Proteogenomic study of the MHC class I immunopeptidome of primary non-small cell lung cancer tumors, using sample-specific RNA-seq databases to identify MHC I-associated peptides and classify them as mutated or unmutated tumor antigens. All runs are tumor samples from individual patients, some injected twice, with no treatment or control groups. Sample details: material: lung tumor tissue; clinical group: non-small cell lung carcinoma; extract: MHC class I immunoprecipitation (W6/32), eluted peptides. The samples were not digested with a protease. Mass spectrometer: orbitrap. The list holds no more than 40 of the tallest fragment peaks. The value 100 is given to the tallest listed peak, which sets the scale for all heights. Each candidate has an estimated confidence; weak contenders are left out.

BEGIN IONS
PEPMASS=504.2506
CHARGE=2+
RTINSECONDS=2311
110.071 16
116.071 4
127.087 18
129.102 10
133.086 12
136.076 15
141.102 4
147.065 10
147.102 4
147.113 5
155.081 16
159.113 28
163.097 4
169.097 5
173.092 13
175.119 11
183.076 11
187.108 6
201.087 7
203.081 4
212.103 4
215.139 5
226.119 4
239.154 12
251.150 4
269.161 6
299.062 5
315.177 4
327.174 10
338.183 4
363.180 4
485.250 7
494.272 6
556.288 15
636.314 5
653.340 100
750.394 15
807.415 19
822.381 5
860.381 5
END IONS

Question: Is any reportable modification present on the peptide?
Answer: No modification to report.

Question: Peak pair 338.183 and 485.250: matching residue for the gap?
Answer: The difference is 147.067, which corresponds to phenylalanine (F), residue mass 147.068.

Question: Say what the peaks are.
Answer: 127.09 internal GP-CO; 136.08 imm Y; 141.10 internal PA-CO; 155.08 internal GP; 169.10 internal PA; 173.09 a2; 175.12 y1; 183.08 b2-H2O; 201.09 b2; 226.12 internal AGP; 327.17 y5++; 338.18 y2; 485.25 y3; 556.29 y4; 636.31 y5-NH3; 653.34 y5; 750.39 y6; 807.42 y7

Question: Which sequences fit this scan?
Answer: EAGPPAFYR
Match confidence: 0.99
Also possible: none in contention

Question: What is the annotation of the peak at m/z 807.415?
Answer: For m/z 807.415, the assignment is y7: the last 7 residues (GPPAFYR), charge 1+.

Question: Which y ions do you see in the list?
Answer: y1, y2, y3, y4, y5, y6 and y7.

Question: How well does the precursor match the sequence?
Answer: The deviation from the calculated m/z of 504.2509 is -0.6 ppm.